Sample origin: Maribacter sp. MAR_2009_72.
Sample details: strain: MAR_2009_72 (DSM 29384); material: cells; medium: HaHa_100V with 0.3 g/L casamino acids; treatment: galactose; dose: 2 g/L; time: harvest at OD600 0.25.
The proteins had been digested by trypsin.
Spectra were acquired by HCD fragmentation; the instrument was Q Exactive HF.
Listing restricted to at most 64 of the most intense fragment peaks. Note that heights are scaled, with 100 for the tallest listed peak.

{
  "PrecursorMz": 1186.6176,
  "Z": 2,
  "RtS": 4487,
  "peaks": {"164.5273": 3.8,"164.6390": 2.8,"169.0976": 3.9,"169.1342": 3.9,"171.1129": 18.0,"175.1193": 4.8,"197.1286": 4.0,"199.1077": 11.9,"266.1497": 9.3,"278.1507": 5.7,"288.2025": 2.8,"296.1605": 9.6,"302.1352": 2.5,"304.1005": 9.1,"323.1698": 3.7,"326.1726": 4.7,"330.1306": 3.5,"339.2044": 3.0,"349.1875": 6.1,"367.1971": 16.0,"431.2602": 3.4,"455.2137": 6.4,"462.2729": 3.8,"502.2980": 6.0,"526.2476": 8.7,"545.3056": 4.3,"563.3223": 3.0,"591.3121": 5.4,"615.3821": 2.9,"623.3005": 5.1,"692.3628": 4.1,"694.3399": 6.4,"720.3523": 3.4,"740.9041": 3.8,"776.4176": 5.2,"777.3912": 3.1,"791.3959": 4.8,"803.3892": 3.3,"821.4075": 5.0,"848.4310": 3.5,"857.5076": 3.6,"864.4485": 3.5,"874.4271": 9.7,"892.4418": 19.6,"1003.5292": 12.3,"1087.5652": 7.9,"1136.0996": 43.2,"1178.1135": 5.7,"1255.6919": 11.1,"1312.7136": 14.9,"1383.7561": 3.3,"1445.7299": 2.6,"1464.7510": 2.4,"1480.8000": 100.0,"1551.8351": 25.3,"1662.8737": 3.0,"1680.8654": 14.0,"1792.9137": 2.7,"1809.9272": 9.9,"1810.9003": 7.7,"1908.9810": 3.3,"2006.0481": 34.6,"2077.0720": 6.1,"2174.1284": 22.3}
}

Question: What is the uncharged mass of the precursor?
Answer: Multiplying (m/z − 1.00728) by 2 gives a neutral mass of 2371.221 Da.

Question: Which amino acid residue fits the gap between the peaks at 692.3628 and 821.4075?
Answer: The gap equals 129.0447 and corresponds to glutamate (E), which has a residue mass of 129.0426.

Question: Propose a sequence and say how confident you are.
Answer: TPPAPVEEAPAGPTAEELLAE[+14.0157]IR
Reliability: 90%

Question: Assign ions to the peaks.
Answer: 169.0976 int. PA | 169.1342 int. PV-CO | 171.1129 a2 | 175.1193 y1 | 197.1286 int. PV | 199.1077 b2 | 266.1497 int. PPA | 278.1507 b3-H2O | 288.2025 y2 | 296.1605 b3 | 302.1352 int. TAE | 323.1698 int. PAGP | 326.1726 int. PVE | 330.1306 int. EEA | 339.2044 a4 | 349.1875 b4-H2O | 367.1971 b4 | 431.2602 y3 | 455.2137 int. PVEE | 462.2729 int. PPAPV | 502.2980 y4 | 526.2476 int. PVEEA | 545.3056 b6-H2O | 563.3223 b6 | 591.3121 int. PPAPVE | 615.3821 y5 | 623.3005 int. PAPVEE | 692.3628 b7 | 740.9041 y14++ | 776.4176 y15++ | 803.3892 b8-H2O | 821.4075 b8 | 857.5076 y7 | 864.4485 a9 | 874.4271 b9-H2O | 892.4418 b9 | 1003.5292 y19++ | 1087.5652 y21++ | 1136.0996 y22++ | 1178.1135 precursor-NH3++ | 1255.6919 y11 | 1312.7136 y12 | 1383.7561 y13 | 1480.8000 y14 | 1551.8351 y15 | 1662.8737 y16-H2O | 1680.8654 y16 | 1792.9137 y17-NH3 | 1809.9272 y17 | 1908.9810 y18 | 2006.0481 y19 | 2077.0720 y20 | 2174.1284 y21

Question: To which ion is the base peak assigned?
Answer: The signal at m/z 1480.8000 is annotated y14: the last 14 residues (PAGPTAEELLAEIR), charge 1+.

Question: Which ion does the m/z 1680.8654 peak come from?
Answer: m/z: 1680.8654 | Ion: y16 | Description: the last 16 residues (EAPAGPTAEELLAEIR), charge 1+